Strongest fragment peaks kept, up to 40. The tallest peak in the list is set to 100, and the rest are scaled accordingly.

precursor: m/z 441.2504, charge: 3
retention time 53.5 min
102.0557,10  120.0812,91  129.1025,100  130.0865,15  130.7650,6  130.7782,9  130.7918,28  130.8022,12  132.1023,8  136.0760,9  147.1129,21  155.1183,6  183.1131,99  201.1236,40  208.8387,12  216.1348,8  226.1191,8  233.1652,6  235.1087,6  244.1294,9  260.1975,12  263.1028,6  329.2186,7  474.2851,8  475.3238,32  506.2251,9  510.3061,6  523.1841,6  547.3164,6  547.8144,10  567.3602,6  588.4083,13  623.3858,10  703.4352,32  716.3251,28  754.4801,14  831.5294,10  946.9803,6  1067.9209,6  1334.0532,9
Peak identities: 102.0557: a1, 120.0812: imm F, 129.1025: y1-H2O, 130.0865: y1-NH3, 147.1129: y1, 201.1236: a2, 216.1348: internal-SK, 235.1087: internal-FD-CO, 244.1294: internal-DK, 260.1975: y2, 263.1028: internal-FD, 329.2186: internal-LSK, 475.3238: y4, 506.2251: internal-FDKD, 547.3164: y9²⁺, 588.4083: y5, 703.4352: y6, 716.3251: b6-H2O, 831.5294: y7
Proposed sequence: EVFDKDLSKLK [firm]
Molecular formula: C60H100N14O19
Calculated mass: 1320.7289 Da
Mass error: +0.3 ppm
Intensity explained: 62%
From protein: Disheveled-associated activator of morphogenesis 1 (DAAM1, Q9Y4D1)
Location: 1044-1054
Species: Homo sapiens
Precursor neutral mass: 1320.729 Da
Residues whose order the peaks leave open: E1-V2, F3-D4, S8-K9

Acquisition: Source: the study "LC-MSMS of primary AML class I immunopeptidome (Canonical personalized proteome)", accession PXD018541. This one is from Homo sapiens. Recorded for this sample: material: leukemic blasts; clinical group: acute myeloid leukemia; extract: MHC class I peptides. Enzyme field: none; sample not digested. The instrument used was Q Exactive HF.